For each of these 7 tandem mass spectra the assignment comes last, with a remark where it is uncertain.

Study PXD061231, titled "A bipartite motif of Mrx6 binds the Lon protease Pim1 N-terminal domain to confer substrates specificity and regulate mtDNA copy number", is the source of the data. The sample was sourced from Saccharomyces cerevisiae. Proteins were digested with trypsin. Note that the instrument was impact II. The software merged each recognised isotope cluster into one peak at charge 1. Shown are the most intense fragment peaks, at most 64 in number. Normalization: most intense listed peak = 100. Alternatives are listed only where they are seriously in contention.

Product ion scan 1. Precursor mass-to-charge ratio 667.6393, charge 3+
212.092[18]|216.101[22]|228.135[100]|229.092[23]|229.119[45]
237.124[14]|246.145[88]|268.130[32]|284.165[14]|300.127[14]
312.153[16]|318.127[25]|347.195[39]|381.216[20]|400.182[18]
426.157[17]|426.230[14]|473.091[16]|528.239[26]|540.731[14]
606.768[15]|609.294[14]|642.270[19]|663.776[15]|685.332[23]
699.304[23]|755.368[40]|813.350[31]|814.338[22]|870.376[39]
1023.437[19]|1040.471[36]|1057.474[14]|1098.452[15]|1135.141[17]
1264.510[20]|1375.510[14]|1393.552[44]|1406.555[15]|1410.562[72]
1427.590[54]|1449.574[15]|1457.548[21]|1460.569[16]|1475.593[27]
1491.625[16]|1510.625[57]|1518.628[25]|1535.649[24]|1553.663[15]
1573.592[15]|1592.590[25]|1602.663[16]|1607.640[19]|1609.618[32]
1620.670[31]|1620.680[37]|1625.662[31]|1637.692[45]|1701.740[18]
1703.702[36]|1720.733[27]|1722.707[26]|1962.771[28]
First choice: LNPTSNGAGNNGNNNNTTNL
Probability correct: 90%
Mass error: +0.8 ppm
Order taken from the database: L1-N2, P3-T4, S5-A8, G9-N11, G12-N16, N19-L20
Marked peaks: {"y2": 246.145, "y3": 347.195, "b2": 228.135, "b4": 426.230, "b8": 755.368, "b11": 1040.471, "b16": 1553.663, "y2-NH3": 229.119, "y10-H2O": 1057.474, "b6-H2O": 609.294, "b11-NH3": 1023.437, "b16-H2O": 1535.649, "b17-NH3": 1637.692, "internal NGAG": 300.127, "internal NPTS": 400.182, "internal PTSNGA": 528.239}

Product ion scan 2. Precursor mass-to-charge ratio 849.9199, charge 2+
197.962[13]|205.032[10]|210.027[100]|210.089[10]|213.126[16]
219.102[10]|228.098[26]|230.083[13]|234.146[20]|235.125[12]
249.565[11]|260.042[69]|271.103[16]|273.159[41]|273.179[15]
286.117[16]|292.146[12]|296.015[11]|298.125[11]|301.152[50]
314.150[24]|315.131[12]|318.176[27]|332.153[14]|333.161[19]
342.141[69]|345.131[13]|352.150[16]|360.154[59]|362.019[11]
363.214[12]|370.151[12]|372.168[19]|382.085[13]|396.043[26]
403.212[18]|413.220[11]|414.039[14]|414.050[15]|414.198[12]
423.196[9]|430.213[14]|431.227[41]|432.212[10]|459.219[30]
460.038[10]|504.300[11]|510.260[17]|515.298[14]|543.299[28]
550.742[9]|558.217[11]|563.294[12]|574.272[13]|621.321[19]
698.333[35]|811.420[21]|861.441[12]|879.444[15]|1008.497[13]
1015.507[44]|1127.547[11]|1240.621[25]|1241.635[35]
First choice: SASGGVPQGFITSFESK
Probability correct: 90%
Mass error: -0.5 ppm
Order taken from the database: S1-G5, P7-Q8, G9-F10, T12-S13, F14-E15, S16-K17
Marked peaks: {"y2": 234.146, "y4": 510.260, "y6": 698.333, "y7": 811.420, "y9": 1015.507, "y11": 1240.621, "b5": 360.154, "b6": 459.219, "b3-H2O": 228.098, "b5-H2O": 342.141, "a6": 431.227, "internal SGGV": 301.152, "y11 M+1": 1241.635}

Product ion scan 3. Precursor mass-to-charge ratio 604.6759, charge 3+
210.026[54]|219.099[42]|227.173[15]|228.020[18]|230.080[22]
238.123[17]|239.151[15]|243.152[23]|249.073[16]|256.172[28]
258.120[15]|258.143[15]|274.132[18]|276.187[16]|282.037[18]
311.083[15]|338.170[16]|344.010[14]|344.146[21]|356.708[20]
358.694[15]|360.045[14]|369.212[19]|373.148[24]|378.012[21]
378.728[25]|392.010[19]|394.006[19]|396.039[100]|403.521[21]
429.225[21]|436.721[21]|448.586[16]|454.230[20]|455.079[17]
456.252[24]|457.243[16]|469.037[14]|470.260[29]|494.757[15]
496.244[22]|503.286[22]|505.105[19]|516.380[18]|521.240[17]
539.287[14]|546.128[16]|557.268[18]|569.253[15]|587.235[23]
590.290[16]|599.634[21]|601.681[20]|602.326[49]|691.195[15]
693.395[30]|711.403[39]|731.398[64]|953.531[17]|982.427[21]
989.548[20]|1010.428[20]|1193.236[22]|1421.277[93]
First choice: QLLQLDISGLEVNLEK
Probability correct: 60%
Alternative assignments: another sequence or form - 40%
Marked peaks: {"y4": 503.286, "y6": 731.398, "b6": 711.403, "y2-H2O": 258.143, "b6-H2O": 693.395}

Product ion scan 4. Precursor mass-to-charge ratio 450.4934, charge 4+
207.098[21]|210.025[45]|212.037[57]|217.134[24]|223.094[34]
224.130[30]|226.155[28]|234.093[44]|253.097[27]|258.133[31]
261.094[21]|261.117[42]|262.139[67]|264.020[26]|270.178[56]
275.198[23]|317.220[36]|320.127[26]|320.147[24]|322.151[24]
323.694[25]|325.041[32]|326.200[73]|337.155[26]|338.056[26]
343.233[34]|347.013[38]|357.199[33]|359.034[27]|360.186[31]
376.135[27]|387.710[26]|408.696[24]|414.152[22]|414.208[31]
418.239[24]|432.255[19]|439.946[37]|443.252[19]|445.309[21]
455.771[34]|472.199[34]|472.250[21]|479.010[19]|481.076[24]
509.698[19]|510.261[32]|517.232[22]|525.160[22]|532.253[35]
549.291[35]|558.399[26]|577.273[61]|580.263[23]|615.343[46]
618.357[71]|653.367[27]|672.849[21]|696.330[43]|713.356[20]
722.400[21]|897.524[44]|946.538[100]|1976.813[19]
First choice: QREYYLMEQLKGIK
Probability correct: 90%
Mass error: -0.1 ppm
Order taken from the database: Q1-E3, Y5-L6, M7-Q9, G12-K14
Marked peaks: {"y3": 317.220, "y4": 445.309, "y5": 558.399, "y8": 946.538, "b3": 414.208, "b4": 577.273}

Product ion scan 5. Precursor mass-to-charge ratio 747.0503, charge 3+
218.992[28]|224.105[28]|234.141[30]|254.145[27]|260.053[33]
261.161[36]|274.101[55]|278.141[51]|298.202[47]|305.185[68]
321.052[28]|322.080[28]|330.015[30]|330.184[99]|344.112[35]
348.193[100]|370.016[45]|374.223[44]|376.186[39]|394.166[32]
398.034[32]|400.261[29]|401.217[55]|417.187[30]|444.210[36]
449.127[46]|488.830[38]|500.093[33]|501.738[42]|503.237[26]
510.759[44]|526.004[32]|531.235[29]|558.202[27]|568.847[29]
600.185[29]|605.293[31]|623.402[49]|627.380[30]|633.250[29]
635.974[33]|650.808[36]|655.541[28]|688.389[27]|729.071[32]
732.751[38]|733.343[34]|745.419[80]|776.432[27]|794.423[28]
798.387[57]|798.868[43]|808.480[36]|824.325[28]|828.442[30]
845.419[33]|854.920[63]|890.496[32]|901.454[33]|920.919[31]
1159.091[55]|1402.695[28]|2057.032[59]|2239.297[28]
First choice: ALFSIIGSEMDWIDDKLASK
Probability correct: 60%
Alternative assignments: another sequence or form - 40%
Marked peaks: {"y2": 234.141, "y3": 305.185, "y4-H2O": 400.261, "y15-H2O++": 845.419, "b4-H2O": 401.217, "b6-H2O": 627.380}

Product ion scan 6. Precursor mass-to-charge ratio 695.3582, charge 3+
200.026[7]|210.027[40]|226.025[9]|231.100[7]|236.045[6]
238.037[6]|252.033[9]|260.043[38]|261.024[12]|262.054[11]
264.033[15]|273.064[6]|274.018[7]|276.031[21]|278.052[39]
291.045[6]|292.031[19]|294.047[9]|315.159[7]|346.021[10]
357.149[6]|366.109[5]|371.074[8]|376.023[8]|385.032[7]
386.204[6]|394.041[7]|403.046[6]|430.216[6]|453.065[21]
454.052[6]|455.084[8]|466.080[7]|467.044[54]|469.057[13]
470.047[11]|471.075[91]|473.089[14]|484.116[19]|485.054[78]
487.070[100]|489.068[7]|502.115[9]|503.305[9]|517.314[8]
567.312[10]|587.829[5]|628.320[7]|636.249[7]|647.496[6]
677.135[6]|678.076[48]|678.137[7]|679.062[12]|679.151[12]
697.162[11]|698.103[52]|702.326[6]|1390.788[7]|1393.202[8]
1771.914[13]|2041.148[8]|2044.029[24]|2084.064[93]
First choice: [Gln->pyro-Glu]-QTVPAKKPSIYWEDPWR
Probability correct: 60%
Alternative assignments: another sequence or form - 40%
Marked peaks: {"y5": 702.326, "b10++": 517.314, "precursor": 2084.064}

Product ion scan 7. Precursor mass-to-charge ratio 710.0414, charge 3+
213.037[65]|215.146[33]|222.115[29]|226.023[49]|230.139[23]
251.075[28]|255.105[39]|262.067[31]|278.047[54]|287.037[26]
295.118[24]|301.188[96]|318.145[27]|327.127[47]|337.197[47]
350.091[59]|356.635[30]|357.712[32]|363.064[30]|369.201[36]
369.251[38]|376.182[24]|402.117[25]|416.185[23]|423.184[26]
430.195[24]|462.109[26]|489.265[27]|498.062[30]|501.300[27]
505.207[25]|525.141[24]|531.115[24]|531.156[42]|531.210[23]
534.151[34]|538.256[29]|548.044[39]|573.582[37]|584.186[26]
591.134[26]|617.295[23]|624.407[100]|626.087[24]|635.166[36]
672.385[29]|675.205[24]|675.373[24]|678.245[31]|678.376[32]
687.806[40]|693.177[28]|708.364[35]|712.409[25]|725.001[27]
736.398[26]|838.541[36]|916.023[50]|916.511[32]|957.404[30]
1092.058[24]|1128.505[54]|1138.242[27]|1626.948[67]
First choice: LYDEC[Carbamidomethyl]LYVAYTLPLLPGK
Probability correct: 90%
Mass error: +2.9 ppm
Order taken from the database: L1-Y7, V8-Y10, P13-L15, P16-K18
Marked peaks: {"y3": 301.188, "y6": 624.407, "y7++": 369.251, "y8": 838.541, "b7": 957.404}